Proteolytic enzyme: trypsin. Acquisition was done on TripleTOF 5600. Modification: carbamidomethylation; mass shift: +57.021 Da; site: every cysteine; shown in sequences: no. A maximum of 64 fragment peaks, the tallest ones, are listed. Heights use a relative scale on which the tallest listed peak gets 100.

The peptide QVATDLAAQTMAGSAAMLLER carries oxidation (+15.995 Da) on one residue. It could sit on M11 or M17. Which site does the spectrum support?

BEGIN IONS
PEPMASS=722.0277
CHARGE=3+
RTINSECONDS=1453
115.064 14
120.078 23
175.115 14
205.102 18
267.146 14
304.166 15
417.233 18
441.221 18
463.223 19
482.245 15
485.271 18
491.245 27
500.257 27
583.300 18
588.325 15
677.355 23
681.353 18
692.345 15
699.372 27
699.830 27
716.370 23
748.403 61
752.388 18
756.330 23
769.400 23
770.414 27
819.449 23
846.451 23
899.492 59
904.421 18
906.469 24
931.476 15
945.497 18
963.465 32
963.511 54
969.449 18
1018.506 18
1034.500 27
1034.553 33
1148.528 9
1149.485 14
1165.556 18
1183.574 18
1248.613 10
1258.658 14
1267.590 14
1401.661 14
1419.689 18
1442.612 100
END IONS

The evidence from y6 at 748.403, y9 at 963.511 and y10 at 1034.553 fits M17 and not M11. The position is M17, as in QVATDLAAQTMAGSAAM[Oxidation]LLER.

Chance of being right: 99%
Fragment matches:
mz,ion
175.115,y1
304.166,y2
417.233,y3
482.245,y9++
583.300,y11++
677.355,y5
681.353,b7-H2O
699.372,b7
716.370,precursor-NH3+++
748.403,y6
752.388,b8-H2O
770.414,b8
819.449,y7
899.492,y9-CH4SO
906.469,y8
945.497,y9-H2O
963.511,y9
1018.506,y20++
1034.553,y10
1148.528,y11-NH3
1165.556,y11
1183.574,b12-H2O
1248.613,y12-H2O
1258.658,b13